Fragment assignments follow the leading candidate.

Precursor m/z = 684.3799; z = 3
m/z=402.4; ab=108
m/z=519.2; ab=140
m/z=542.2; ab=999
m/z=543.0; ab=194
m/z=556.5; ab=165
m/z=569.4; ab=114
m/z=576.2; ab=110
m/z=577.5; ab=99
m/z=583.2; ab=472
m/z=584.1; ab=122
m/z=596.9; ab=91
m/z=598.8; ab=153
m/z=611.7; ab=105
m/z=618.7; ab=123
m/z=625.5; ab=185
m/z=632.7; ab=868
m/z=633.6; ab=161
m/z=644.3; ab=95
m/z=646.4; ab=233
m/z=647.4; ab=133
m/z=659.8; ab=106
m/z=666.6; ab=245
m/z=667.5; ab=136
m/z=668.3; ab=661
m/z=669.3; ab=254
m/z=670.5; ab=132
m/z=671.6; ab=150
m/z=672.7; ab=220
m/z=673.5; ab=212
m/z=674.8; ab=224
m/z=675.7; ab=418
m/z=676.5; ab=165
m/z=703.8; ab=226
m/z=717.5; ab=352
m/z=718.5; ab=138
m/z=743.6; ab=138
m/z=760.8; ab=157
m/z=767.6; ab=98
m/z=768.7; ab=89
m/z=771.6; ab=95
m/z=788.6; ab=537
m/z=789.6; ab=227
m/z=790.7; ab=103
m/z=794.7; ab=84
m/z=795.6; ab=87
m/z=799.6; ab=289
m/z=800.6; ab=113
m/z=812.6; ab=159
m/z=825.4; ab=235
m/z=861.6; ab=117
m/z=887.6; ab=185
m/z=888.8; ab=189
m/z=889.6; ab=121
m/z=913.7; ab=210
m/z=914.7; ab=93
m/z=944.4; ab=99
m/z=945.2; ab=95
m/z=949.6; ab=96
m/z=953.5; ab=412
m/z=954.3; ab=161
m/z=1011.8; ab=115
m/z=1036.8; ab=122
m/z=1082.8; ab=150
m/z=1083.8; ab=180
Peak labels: 646.4 [y5+], 717.5 [y6+], 788.6 [y7+], 887.6 [y8+], 794.7 [b7+], 1036.8 [b9+], 519.2 [b9++], 583.2 [b10++], 632.7 [b11++], 668.3 [b12++], 703.8 [b13++], 760.8 [b14++], 825.4 [b15++], 718.5 [y6+ isotope], 789.6 [y7+ isotope]
Potential peptides:
  ITNRPLVELQVAANEQQK (confidence 0.99)
Modifications: none
Molecular formula: C88H151N27O29
Calculated monoisotopic mass: 2050.1171 Da
Precursor error: +0.4 ppm
Share of listed intensity explained: 35%
Bond coverage: 8 of 17
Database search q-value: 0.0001
Residues the ladder does not order: I1-V7, E8-L9, Q16-K18

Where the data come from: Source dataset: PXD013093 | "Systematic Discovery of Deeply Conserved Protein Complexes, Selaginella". Organism: Selaginella moellendorffii. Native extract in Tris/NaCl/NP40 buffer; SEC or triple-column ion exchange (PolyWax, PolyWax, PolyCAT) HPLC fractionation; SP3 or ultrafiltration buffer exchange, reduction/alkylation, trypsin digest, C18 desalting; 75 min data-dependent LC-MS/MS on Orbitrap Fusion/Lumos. Experimental condition: run type: fraction series; material: green tissue; extract: native protein extract, size exclusion chromatography; fraction: SEC fraction 20. The proteins had been digested by trypsin. Analysis was carried out on Orbitrap Fusion Lumos. MS2 resolution: low (0.5 m/z tolerance).